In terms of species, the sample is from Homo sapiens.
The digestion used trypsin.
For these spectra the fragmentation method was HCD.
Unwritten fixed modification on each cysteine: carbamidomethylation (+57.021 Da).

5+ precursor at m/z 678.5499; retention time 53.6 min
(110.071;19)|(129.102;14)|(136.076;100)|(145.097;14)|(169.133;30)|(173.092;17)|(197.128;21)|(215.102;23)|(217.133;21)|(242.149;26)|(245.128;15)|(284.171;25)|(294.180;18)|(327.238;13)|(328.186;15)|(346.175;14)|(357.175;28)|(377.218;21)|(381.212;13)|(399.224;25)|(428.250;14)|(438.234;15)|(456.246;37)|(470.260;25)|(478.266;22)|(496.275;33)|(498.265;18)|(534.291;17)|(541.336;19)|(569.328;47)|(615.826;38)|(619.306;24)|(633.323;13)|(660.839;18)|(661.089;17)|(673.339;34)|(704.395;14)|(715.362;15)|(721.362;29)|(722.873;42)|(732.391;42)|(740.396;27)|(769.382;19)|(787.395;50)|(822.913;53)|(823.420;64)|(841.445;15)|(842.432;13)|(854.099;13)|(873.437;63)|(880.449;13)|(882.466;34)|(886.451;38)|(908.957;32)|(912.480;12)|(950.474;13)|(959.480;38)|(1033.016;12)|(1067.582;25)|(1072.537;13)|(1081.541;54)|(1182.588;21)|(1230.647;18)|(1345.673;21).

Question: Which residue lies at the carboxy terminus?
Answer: That is lysine (K).

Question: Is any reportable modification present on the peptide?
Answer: No reportable modification.

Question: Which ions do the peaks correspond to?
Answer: y2 284.17; y6 769.38; y7 882.47; y9 1067.58; y9²⁺ 534.29; y10 1230.65; y10²⁺ 615.83; y11 1345.67; y11²⁺ 673.34; y12²⁺ 722.87; y13²⁺ 787.40; y14²⁺ 822.91; y15²⁺ 873.44; y16²⁺ 908.96; y17²⁺ 959.48; y18²⁺ 1033.02; y19²⁺ 1081.54; y19³⁺ 721.36; y21²⁺ 1182.59; y23³⁺ 854.10; y24³⁺ 886.45; b2 215.10; b3 328.19; b4 399.22; b5 456.25; b6 569.33; b7 732.39; y1-H2O 129.10; y17-H2O²⁺ 950.47; y19-H2O²⁺ 1072.54; b4-H2O 381.21; b5-H2O 438.23; a5 428.25; a6 541.34; a7 704.40; int. TA-CO 145.10; int. PV-CO 169.13; int. TA 173.09; int. PV 197.13; int. PF-CO 217.13; int. IAG 242.15; int. PF 245.13; int. PPV 294.18; int. TPF 346.18; int. ENL 357.18; int. PPVTT 496.28; imm. H 110.07; imm. Y 136.08; y14²⁺+i 823.42

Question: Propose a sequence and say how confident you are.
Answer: VDIAGIYPPVTTPFTATAEVDYGKLEENLHK (99%)

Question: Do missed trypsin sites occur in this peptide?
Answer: 1, located after K24.

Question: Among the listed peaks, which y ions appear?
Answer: y2, y6, y7, y9, y10, y11, y12, y13, y14, y15, y16, y17, y18, y19, y21, y23 and y24.